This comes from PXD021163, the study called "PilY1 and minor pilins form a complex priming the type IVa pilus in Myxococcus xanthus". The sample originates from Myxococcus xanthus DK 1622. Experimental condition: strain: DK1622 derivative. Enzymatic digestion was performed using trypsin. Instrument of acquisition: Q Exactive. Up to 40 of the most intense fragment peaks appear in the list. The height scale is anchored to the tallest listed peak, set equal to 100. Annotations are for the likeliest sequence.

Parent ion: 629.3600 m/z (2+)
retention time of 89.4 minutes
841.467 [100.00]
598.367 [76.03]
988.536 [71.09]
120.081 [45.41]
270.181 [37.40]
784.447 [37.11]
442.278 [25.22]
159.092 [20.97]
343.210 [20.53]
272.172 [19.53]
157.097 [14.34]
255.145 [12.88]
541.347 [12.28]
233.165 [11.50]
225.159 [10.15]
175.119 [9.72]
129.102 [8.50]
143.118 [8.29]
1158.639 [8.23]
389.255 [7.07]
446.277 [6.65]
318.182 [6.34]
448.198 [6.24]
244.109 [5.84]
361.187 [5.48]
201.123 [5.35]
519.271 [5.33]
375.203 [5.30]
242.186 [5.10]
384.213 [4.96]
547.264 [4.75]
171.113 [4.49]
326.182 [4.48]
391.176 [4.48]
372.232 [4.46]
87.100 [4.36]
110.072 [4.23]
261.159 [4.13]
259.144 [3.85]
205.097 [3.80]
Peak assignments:
m/z 120.081: imm(F)
m/z 129.102: a(2)
m/z 143.118: int. GI-CO
m/z 157.097: b(2)
m/z 159.092: imm(W)
m/z 171.113: int. GI
m/z 175.119: y(1)
m/z 205.097: int. FG
m/z 233.165: int. IF-CO
m/z 242.186: a(3)
m/z 244.109: int. GW
m/z 255.145: y(2)-NH3
m/z 261.159: int. IF
m/z 270.181: b(3)
m/z 272.172: y(2)
m/z 318.182: int. GIF
m/z 326.182: y(3)-NH3
m/z 343.210: y(3)
m/z 375.203: int. GIFG
m/z 384.213: y(7)-NH3 2+
m/z 391.176: int. FGW
m/z 442.278: y(4)
m/z 448.198: int. FGWG
m/z 541.347: y(5)
m/z 598.367: y(6)
m/z 784.447: y(7)
m/z 841.467: y(8)
m/z 988.536: y(9)
m/z 1158.639: y(11)
What it could be: {"VGIFGWGVVAPR": "near certain, 99%"}
Modifications: none
Chemical formula: C61H92N16O13
Share of listed intensity explained: 91%
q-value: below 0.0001
From protein: Beta-ketoacyl synthase family protein (MXAN_5868, Q1D018)
Organism: Myxococcus xanthus
Measured neutral mass: 1256.705 Da
Stretches of unproven order: none